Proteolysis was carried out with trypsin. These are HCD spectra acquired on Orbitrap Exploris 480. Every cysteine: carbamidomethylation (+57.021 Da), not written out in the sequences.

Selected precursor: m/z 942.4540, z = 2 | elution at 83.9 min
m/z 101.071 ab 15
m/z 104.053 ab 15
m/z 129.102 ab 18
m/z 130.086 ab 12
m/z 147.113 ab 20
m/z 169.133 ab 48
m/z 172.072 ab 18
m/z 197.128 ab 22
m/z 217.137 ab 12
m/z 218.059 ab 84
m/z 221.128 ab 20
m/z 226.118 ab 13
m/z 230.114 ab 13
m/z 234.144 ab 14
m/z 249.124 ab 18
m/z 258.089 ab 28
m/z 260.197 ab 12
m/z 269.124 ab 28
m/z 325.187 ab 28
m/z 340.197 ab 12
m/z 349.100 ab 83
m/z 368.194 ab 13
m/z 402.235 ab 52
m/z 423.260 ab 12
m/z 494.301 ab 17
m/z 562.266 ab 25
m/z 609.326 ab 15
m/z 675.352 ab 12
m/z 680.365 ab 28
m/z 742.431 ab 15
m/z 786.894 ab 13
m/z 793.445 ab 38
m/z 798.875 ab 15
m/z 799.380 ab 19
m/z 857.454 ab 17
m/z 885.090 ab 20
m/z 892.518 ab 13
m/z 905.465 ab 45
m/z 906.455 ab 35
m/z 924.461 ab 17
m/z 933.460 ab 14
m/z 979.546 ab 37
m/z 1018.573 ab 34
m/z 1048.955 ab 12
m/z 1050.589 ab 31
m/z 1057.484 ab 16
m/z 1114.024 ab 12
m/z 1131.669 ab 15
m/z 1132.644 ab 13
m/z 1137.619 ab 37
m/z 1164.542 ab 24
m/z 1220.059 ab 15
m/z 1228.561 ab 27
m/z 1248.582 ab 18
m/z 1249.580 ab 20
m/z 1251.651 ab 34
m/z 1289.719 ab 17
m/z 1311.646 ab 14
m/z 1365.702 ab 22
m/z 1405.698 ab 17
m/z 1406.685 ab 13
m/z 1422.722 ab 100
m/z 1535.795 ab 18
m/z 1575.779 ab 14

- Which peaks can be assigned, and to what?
  104.05 immonium M
129.10 y1-H2O
130.09 y1-NH3
147.11 y1
172.07 internal-GN
218.06 b2
260.20 y2
349.10 b3
423.26 y3
494.30 y4
609.33 y5
680.37 y6
793.45 y7
892.52 y8
979.55 y9
1050.59 y10
1137.62 y11
1251.65 y12
1365.70 y13
1405.70 y14-NH3
1422.72 y14
1535.80 y15

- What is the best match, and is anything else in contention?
  1) GCMIGNNSASVLADAYLK - 0.99

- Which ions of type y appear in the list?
  y1, y2, y3, y4, y5, y6, y7, y8, y9, y10, y11, y12, y13, y14 and y15.

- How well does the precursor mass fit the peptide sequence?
  Theoretical m/z 942.4531; mass error +0.9 ppm.

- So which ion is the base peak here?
  The ion y14 gives the peak at m/z 1422.722; it corresponds to the last 14 residues (GNNSASVLADAYLK), charge 1+.

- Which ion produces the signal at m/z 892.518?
  m/z 892.518 represents y8, namely the last 8 residues (VLADAYLK), charge 1+.